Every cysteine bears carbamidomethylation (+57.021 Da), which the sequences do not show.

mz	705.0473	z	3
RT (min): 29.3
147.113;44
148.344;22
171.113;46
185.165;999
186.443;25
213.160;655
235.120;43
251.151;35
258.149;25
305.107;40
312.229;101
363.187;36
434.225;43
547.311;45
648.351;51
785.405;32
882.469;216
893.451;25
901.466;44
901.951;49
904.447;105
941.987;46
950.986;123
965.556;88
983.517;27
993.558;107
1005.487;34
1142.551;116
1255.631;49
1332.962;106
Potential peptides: unidentified
Precursor neutral mass: 2112.120 Da

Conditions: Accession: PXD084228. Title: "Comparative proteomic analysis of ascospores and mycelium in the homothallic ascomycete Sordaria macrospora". The sample was taken from Sordaria macrospora. Experimental condition: genotype: wild type; medium: SWG medium. enzyme=trypsin. Instrument and fragmentation method: Q Exactive HF, HCD.